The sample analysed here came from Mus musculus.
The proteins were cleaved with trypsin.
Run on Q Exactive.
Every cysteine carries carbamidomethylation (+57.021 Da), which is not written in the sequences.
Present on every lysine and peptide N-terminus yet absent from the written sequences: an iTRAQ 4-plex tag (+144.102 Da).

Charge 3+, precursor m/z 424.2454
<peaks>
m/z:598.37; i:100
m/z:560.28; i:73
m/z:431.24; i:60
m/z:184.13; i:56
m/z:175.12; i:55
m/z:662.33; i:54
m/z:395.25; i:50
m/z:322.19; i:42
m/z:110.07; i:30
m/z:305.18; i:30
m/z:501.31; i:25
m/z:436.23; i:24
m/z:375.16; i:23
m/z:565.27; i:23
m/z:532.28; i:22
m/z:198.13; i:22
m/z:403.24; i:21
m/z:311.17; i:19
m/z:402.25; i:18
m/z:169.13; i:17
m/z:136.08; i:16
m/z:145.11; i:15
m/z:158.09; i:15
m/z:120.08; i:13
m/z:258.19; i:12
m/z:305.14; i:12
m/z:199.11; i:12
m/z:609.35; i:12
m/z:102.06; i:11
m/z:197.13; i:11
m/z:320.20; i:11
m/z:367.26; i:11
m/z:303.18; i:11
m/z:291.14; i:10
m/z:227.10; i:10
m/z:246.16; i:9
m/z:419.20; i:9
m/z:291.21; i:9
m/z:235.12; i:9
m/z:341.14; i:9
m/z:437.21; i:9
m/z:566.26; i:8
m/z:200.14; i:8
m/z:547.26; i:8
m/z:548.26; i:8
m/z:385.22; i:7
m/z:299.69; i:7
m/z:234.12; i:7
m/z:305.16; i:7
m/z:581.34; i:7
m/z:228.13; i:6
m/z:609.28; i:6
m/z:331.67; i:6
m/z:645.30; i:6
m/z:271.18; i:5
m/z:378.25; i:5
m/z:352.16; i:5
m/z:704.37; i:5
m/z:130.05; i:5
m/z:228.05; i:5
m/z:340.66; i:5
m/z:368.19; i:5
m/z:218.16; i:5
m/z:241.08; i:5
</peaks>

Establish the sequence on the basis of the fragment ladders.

Precursor m/z 424.2454 at 3+ works out to 1269.714 Da neutral mass.

y ladder, starting at 19.018 for water plus a proton, read from the C-terminus:
y1 175.12: +156.10 = R
y3 402.25: +227.13 = a gap, perhaps A + R, or L/I + N, or Q + V
y4 501.31: +99.06 = V
y5 598.37: +97.06 = P
Spacing between the final y ion and MH+: 672.35 = a stretch of undetermined residues

Starting from a proton (1.007), the b series reads from the N-terminus:
b1 246.16: +245.15 = T with the terminal +144.10
b2 303.18: +57.02 = G
b3 431.24: +128.06 = Q
b4 560.28: +129.04 = E

Between the cleavages of b 560.28 and y 598.37, by the precursor mass: 113.08 = L/I

These steps get as far as TGQELPV[227.13 Da]R, leaving the gaps open. L is written for L/I.

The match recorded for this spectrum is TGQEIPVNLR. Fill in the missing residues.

227.13 Da is NL, whose residues add up to 227.127.
The whole peptide comes to 1269.716 Da, against 1269.714 measured.

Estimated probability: 99%
Peaks accounted for: E immonium at 102.06; whole tag at 145.11; y1-NH3 at 158.09; y1 at 175.12; a1 at 218.16; b1 at 246.16; y2-NH3 at 271.18; y5++ at 299.69; b2 at 303.18; int PVN at 311.17; y3-NH3 at 385.22; y3 at 402.25; a3 at 403.24; b3 at 431.24; y4 at 501.31; a4 at 532.28; b4 at 560.28; y5-NH3 at 581.34; y5 at 598.37